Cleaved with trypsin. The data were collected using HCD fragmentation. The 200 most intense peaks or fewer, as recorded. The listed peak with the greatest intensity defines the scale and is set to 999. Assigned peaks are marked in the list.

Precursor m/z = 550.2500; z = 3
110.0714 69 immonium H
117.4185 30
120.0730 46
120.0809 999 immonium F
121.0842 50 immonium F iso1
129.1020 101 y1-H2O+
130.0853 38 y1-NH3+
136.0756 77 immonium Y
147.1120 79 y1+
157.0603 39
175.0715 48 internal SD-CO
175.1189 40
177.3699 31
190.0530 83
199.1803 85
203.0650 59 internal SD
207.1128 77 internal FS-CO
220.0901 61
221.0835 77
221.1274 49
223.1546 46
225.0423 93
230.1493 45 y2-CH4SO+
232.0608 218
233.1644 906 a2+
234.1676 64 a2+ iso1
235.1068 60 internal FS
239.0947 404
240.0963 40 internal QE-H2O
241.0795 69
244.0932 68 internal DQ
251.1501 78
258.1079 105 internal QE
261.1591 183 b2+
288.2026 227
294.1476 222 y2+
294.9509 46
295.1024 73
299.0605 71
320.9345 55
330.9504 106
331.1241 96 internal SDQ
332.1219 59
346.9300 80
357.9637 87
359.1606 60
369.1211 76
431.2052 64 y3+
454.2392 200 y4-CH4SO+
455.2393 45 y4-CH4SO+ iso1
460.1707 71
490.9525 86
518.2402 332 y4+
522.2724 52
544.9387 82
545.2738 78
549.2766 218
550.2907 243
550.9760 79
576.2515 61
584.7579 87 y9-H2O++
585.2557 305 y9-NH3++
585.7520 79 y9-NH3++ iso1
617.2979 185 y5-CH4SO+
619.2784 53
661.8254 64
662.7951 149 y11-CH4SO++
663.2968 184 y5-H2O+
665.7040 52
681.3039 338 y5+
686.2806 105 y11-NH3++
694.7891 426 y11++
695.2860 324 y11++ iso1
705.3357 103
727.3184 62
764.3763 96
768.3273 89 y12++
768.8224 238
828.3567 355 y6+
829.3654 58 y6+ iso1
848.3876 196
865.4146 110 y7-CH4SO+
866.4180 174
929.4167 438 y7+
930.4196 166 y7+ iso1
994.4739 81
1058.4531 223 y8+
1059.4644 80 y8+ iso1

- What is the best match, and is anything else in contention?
  IFSDQETFYSHM(ox)K (99%)

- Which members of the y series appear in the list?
  y1, y2, y3, y4, y5, y6, y7, y8, y11 and y12.